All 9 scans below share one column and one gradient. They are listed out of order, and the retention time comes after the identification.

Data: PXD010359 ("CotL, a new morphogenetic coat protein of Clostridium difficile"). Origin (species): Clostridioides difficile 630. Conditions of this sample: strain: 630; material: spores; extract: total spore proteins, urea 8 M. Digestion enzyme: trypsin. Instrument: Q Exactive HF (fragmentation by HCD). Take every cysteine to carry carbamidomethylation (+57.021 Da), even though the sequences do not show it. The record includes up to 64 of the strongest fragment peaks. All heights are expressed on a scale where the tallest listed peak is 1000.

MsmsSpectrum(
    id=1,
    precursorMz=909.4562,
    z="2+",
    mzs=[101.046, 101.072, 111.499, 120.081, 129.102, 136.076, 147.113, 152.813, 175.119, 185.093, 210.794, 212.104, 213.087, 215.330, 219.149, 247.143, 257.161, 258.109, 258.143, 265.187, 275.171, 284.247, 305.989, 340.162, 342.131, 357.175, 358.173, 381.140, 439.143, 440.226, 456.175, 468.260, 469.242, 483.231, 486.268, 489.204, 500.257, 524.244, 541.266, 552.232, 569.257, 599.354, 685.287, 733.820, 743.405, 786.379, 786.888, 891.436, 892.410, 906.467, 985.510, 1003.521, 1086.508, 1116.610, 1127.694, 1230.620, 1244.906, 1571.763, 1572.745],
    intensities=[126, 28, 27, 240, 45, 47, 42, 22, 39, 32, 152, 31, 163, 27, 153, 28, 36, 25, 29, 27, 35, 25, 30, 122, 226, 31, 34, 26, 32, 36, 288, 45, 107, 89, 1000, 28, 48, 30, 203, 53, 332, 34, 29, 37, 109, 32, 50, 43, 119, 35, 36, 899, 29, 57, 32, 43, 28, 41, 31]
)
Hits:
1. VFPDENLPYGSIPNQK	99%
Assignments: 101.072 [imm(Q)]; 120.081 [imm(F)]; 129.102 [y_1-H2O]; 136.076 [imm(Y)]; 147.113 [y_1]; 185.093 [internal PD-CO]; 212.104 [internal PN]; 213.087 [internal PD]; 219.149 [a_2]; 247.143 [b_2]; 257.161 [y_2-H2O]; 258.143 [y_2-NH3]; 275.171 [y_2]; 340.162 [internal PNQ]; 342.131 [internal PDE]; 357.175 [internal ENL]; 456.175 [internal PDEN]; 469.242 [y_4-NH3]; 486.268 [y_4]; 569.257 [internal PDENL]; 599.354 [y_5]; 685.287 [b_6-NH3]; 743.405 [y_7]; 786.379 [y_14^2+]; 786.888 [y_14^2+ isotope]; 906.467 [y_8]; 985.510 [y_9-H2O]; 1003.521 [y_9]; 1116.610 [y_10]; 1571.763 [y_14]
Elution time: 68.1 minutes

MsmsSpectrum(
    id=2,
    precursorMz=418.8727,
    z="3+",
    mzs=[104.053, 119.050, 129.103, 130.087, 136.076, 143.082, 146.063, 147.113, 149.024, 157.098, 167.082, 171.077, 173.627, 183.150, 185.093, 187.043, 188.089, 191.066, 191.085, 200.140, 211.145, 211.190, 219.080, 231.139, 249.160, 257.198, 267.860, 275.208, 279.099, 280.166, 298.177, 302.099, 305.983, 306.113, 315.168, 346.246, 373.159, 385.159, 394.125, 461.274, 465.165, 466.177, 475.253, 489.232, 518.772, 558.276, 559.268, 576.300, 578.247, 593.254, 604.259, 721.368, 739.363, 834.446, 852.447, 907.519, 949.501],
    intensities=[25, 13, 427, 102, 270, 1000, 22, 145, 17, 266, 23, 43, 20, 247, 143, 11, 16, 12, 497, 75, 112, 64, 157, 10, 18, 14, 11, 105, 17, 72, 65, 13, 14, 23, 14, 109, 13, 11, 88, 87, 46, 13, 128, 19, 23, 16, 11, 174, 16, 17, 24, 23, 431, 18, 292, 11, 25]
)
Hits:
1. SMSPLYDDAKK	99%
Assignments: 104.053 [imm(M)]; 129.103 [y_1-H2O]; 130.087 [y_1-NH3]; 136.076 [imm(Y)]; 147.113 [y_1]; 157.098 [internal SP-CO]; 167.082 [internal SP-H2O]; 173.627 [y_3^2+]; 183.150 [internal PL-CO]; 185.093 [internal SP]; 191.085 [a_2]; 200.140 [internal AK]; 211.145 [internal PL]; 219.080 [b_2]; 231.139 [y_4^2+]; 257.198 [y_2-H2O]; 275.208 [y_2]; 279.099 [internal YD]; 280.166 [internal SPL-H2O]; 298.177 [internal SPL]; 302.099 [internal DDA]; 306.113 [b_3]; 315.168 [internal DAK]; 346.246 [y_3]; 385.159 [b_4-H2O]; 394.125 [internal YDD]; 461.274 [y_4]; 465.165 [internal YDDA]; 475.253 [y_8^2+]; 489.232 [internal PLYD]; 518.772 [y_9^2+]; 559.268 [y_5-NH3]; 576.300 [y_5]; 604.259 [internal PLYDD]; 739.363 [y_6]; 834.446 [y_7-H2O]; 852.447 [y_7]; 949.501 [y_8]
Elution time: 29.6 minutes

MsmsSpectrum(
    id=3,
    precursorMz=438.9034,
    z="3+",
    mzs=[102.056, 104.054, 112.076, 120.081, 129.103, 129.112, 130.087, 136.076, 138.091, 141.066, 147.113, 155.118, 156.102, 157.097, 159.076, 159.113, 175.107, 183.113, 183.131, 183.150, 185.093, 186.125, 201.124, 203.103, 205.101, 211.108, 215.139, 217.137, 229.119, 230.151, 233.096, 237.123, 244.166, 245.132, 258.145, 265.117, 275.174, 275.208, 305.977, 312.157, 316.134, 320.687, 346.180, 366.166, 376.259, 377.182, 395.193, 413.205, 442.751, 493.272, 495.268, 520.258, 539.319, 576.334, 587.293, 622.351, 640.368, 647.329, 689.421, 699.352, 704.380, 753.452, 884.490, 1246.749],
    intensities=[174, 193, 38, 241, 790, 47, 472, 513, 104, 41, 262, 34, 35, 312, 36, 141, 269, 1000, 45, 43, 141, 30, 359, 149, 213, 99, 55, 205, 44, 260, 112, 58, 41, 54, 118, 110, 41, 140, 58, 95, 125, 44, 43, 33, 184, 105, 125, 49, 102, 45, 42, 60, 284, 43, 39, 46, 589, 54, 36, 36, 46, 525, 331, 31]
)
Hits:
1. EVTTMITYTKK	99%
Assignments: 102.056 [a_1]; 104.054 [imm(M)]; 129.103 [y_1-H2O]; 130.087 [y_1-NH3]; 136.076 [imm(Y)]; 147.113 [y_1]; 175.107 [internal TT-CO]; 185.093 [internal TT-H2O]; 201.124 [a_2]; 203.103 [internal TT]; 205.101 [internal TM-CO]; 211.108 [b_2-H2O]; 215.139 [internal IT]; 217.137 [internal MI-CO]; 229.119 [b_2]; 230.151 [internal TK]; 233.096 [internal TM]; 237.123 [internal TY-CO]; 245.132 [internal MI]; 265.117 [internal TY]; 275.208 [y_2]; 312.157 [b_3-H2O]; 320.687 [y_5^2+]; 346.180 [internal TMI]; 366.166 [internal TYT]; 376.259 [y_3]; 413.205 [b_4-H2O]; 442.751 [y_7^2+]; 493.272 [y_8^2+]; 539.319 [y_4]; 622.351 [y_5-H2O]; 640.368 [y_5]; 753.452 [y_6]; 884.490 [y_7]
Elution time: 36.1 minutes

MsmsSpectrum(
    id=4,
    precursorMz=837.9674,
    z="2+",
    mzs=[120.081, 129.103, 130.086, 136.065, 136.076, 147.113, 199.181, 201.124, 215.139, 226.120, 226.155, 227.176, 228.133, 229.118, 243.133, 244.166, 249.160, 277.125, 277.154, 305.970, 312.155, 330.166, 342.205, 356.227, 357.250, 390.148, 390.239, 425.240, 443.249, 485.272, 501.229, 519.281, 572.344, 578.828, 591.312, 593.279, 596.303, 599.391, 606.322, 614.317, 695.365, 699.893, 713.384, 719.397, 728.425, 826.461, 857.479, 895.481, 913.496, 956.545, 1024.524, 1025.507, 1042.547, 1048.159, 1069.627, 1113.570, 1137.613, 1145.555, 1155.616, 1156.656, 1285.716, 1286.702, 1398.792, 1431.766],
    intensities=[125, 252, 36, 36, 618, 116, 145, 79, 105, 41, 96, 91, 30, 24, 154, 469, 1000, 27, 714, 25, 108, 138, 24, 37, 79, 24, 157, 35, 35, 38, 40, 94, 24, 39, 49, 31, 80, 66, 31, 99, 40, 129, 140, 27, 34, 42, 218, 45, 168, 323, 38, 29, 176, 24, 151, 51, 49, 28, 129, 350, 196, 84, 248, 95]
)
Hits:
1. YILESLVEENKLPK	99%
Assignments: 129.103 [y_1-H2O]; 130.086 [y_1-NH3]; 136.076 [imm(Y)]; 147.113 [y_1]; 199.181 [internal IL-CO]; 201.124 [internal SL]; 215.139 [internal LE-CO]; 226.155 [y_2-H2O]; 227.176 [internal IL]; 229.118 [internal VE]; 243.133 [internal LE]; 244.166 [y_2]; 249.160 [a_2]; 277.154 [b_2]; 312.155 [internal LES-H2O]; 330.166 [internal LES]; 342.205 [internal LVE]; 356.227 [internal NKL]; 357.250 [y_3]; 390.239 [b_3]; 443.249 [internal ILES]; 485.272 [internal ENKL]; 501.229 [internal EENK]; 519.281 [b_4]; 578.828 [y_10^2+]; 599.391 [y_5]; 606.322 [b_5]; 699.893 [y_12^2+]; 719.397 [b_6]; 728.425 [y_6]; 857.479 [y_7]; 956.545 [y_8]; 1069.627 [y_9]; 1156.656 [y_10]; 1285.716 [y_11]; 1398.792 [y_12]; 1431.766 [b_12]
Elution time: 73.6 minutes

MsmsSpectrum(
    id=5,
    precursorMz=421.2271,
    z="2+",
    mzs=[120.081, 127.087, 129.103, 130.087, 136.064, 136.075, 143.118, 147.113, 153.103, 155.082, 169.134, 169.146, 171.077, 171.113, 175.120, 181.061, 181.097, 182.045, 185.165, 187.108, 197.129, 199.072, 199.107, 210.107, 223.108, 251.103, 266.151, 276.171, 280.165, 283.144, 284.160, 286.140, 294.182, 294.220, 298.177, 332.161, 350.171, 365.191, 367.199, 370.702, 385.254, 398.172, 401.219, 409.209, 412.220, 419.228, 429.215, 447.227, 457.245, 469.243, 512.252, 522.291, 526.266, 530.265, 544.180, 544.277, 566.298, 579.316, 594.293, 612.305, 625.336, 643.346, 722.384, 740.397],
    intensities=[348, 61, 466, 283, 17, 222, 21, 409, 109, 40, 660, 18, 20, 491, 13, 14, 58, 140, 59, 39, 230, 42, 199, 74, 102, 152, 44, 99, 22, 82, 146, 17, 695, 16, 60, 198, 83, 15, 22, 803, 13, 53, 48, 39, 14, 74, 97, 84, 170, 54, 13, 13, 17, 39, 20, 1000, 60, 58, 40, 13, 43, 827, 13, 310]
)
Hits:
1. TPVSYFK	99%
Assignments: 120.081 [imm(F)]; 129.103 [y_1-H2O]; 130.087 [y_1-NH3]; 136.075 [imm(Y)]; 147.113 [y_1]; 169.134 [internal PV-CO]; 171.113 [a_2]; 181.097 [b_2-H2O]; 187.108 [internal VS]; 197.129 [internal PV]; 199.107 [b_2]; 223.108 [internal SY-CO]; 251.103 [internal SY]; 266.151 [internal PVS-H2O]; 276.171 [y_2-H2O]; 280.165 [b_3-H2O]; 284.160 [internal PVS]; 294.182 [y_2]; 298.177 [b_3]; 332.161 [internal VSY-H2O]; 350.171 [internal VSY]; 367.199 [b_4-H2O]; 370.702 [y_6^2+]; 398.172 [internal SYF]; 412.220 [prec-H2O^2+]; 447.227 [internal PVSY]; 457.245 [y_3]; 526.266 [y_4-H2O]; 530.265 [b_5-H2O]; 544.277 [y_4]; 594.293 [internal PVSYF]; 625.336 [y_5-H2O]; 643.346 [y_5]; 722.384 [y_6-H2O]; 740.397 [y_6]
Elution time: 38.1 minutes

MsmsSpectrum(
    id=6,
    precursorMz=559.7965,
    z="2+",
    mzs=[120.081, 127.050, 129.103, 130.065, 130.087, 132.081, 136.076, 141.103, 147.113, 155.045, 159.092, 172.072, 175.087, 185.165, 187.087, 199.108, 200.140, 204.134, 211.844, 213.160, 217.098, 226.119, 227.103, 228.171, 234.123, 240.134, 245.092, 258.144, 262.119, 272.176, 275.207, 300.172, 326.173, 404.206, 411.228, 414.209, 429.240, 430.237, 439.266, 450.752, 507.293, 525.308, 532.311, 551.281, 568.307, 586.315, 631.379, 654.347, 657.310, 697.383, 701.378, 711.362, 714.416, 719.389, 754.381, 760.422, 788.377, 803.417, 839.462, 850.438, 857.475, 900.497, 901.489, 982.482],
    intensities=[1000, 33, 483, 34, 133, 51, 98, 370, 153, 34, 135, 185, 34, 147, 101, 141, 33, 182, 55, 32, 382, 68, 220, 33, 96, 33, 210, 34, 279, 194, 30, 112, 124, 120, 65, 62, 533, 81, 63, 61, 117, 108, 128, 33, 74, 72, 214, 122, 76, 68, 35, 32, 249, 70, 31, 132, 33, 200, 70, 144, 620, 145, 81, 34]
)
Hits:
1. FNPEVKAEGK	99%
Assignments: 120.081 [imm(F)]; 129.103 [y_1-H2O]; 130.087 [y_1-NH3]; 147.113 [y_1]; 199.108 [internal PE-CO]; 200.140 [internal KA]; 204.134 [y_2]; 227.103 [internal PE]; 228.171 [internal VK]; 234.123 [a_2]; 245.092 [b_2-NH3]; 258.144 [y_5-NH3^2+]; 262.119 [b_2]; 326.173 [internal PEV]; 429.240 [y_8^2+]; 525.308 [internal PEVKA]; 532.311 [y_5]; 551.281 [prec-NH3^2+]; 631.379 [y_6]; 654.347 [internal PEVKAE]; 760.422 [y_7]; 839.462 [y_8-H2O]; 857.475 [y_8]
Elution time: 21.8 minutes

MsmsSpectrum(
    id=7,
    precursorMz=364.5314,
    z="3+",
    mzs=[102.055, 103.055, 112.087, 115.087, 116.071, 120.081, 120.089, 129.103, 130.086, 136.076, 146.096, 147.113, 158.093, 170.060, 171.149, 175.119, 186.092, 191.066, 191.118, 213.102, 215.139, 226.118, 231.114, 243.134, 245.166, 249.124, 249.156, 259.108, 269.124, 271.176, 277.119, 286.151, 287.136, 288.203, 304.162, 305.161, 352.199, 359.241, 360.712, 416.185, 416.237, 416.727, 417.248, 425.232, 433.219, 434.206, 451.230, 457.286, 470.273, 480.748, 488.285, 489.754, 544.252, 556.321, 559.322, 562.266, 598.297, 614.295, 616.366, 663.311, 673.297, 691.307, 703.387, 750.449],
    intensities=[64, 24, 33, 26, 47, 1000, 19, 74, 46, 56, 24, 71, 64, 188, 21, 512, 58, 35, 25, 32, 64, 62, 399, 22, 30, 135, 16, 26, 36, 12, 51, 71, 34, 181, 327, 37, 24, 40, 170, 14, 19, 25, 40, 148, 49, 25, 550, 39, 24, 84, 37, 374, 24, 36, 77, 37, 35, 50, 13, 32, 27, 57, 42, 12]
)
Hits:
1. LEEFREIR	99%
Assignments: 102.055 [imm(E)]; 112.087 [imm(R-NH3)]; 120.081 [imm(F)]; 158.093 [y_1-NH3]; 175.119 [y_1]; 215.139 [a_2]; 243.134 [b_2]; 249.124 [internal EF-CO]; 259.108 [internal EF-H2O]; 271.176 [y_2-NH3]; 277.119 [internal EF]; 286.151 [internal RE]; 288.203 [y_2]; 352.199 [y_5-NH3^2+]; 360.712 [y_5^2+]; 417.248 [y_3]; 425.232 [y_6^2+]; 433.219 [internal EFR]; 480.748 [y_7-H2O^2+]; 489.754 [y_7^2+]; 556.321 [y_4-NH3]; 562.266 [internal EEFR]; 703.387 [y_5-NH3]
Elution time: 34.5 minutes

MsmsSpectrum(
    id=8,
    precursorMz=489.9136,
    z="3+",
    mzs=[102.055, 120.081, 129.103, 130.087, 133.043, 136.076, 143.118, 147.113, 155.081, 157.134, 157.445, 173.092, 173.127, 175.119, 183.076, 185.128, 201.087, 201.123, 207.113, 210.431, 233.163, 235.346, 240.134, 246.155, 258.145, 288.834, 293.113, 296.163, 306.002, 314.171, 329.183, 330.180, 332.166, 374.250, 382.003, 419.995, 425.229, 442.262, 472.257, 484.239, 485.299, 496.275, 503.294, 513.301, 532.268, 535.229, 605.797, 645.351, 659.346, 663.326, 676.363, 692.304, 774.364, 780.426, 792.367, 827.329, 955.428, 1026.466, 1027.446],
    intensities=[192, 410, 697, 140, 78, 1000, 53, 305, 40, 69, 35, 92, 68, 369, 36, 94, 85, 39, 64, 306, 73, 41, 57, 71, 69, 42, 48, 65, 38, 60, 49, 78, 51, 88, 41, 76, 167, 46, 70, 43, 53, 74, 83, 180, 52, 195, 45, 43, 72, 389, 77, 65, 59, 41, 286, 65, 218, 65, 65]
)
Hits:
1. KEALAYECEARK	99%
Assignments: 102.055 [imm(E)]; 129.103 [y_1-H2O]; 130.087 [y_1-NH3]; 133.043 [imm(C(cam))]; 136.076 [imm(Y)]; 147.113 [y_1]; 157.134 [internal AL-CO]; 173.092 [internal EA-CO]; 183.076 [internal EA-H2O]; 185.128 [internal AL]; 201.087 [internal EA]; 240.134 [b_2-H2O]; 258.145 [b_2]; 293.113 [internal YE]; 296.163 [internal EAL-H2O]; 314.171 [internal EAL]; 329.183 [b_3]; 332.166 [y_5^2+]; 374.250 [y_3]; 442.262 [b_4]; 484.239 [prec-NH3^3+]; 496.275 [b_5-NH3]; 503.294 [y_4]; 513.301 [b_5]; 605.797 [y_10^2+]; 659.346 [b_6-NH3]; 663.326 [y_5]; 676.363 [b_6]; 774.364 [y_6-H2O]; 792.367 [y_6]; 955.428 [y_7]; 1026.466 [y_8]
Elution time: 20.0 minutes

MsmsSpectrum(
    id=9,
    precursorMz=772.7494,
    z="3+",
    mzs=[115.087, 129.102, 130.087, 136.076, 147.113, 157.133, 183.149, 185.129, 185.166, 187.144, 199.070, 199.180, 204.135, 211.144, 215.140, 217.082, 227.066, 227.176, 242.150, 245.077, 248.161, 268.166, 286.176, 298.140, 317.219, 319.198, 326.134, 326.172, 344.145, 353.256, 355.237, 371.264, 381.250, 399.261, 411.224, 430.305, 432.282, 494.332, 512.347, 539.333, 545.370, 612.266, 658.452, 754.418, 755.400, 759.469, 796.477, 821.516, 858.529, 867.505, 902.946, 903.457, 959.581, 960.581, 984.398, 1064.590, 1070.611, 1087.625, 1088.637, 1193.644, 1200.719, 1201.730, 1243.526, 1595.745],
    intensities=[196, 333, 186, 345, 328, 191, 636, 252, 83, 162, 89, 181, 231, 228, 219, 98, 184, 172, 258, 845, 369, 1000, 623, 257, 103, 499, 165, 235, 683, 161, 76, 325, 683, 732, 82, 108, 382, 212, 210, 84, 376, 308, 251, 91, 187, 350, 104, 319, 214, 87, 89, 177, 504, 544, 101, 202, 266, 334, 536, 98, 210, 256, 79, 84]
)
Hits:
1. IATLIPIDGNDENEYLLLATK	99%
Assignments: 129.102 [y_1-H2O]; 130.087 [y_1-NH3]; 136.076 [imm(Y)]; 147.113 [y_1]; 157.133 [a_2]; 183.149 [internal IP-CO]; 185.129 [b_2]; 187.144 [internal TL-CO]; 199.180 [internal LI-CO]; 211.144 [internal IP]; 215.140 [internal TL]; 217.082 [internal DE-CO]; 227.066 [internal DE-H2O]; 227.176 [internal LI]; 245.077 [internal DE]; 248.161 [y_2]; 268.166 [b_3-H2O]; 286.176 [b_3]; 319.198 [y_3]; 326.172 [internal PID]; 371.264 [a_4]; 381.250 [b_4-H2O]; 399.261 [b_4]; 432.282 [y_4]; 494.332 [b_5-H2O]; 512.347 [b_5]; 545.370 [y_5]; 612.266 [internal PIDGND]; 658.452 [y_6]; 821.516 [y_7]; 902.946 [y_16^2+]; 1193.644 [y_10]
Elution time: 95.7 minutes